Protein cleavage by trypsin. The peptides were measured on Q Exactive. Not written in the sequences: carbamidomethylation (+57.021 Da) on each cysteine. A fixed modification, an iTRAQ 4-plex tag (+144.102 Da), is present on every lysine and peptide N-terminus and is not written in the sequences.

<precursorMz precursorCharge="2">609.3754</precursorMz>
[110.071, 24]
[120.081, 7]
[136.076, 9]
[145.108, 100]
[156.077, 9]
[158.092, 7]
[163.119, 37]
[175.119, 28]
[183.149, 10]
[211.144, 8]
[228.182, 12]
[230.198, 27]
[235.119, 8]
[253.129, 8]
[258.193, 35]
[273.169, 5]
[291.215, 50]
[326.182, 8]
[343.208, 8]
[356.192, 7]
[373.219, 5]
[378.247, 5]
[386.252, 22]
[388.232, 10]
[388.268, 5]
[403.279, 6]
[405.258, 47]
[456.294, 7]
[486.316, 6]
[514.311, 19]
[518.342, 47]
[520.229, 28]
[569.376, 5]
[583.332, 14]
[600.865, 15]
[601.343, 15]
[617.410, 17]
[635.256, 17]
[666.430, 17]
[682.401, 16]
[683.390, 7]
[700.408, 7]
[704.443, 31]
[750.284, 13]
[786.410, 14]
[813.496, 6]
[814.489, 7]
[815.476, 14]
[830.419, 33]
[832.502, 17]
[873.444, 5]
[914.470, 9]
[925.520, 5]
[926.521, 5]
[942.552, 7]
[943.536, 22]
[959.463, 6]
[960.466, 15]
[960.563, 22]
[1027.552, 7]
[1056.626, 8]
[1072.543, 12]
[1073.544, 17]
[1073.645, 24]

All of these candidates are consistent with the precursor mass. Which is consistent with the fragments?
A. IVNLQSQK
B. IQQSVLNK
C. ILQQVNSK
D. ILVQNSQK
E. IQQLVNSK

B, sequence IQQSVLNK. b and y ions with a match: 3 for A, 13 for B, 4 for C, 3 for D and 8 for E.

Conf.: 99%
Fragment annotation:
m/z 291.215: y1+
m/z 405.258: y2+
m/z 518.342: y3+
m/z 617.410: y4+
m/z 704.443: y5+
m/z 832.502: y6+
m/z 960.563: y7+
m/z 258.193: b1+
m/z 386.252: b2+
m/z 514.311: b3+
m/z 601.343: b4+
m/z 700.408: b5+
m/z 813.496: b6+
m/z 388.232: y2-NH3+
m/z 814.489: y6-H2O+
m/z 815.476: y6-NH3+
m/z 942.552: y7-H2O+
m/z 943.536: y7-NH3+
m/z 583.332: b4-H2O+
m/z 682.401: b5-H2O+
m/z 683.390: b5-NH3+
m/z 230.198: a1+
m/z 486.316: a3+
m/z 600.865: precursor-NH3++
m/z 145.108: tag ion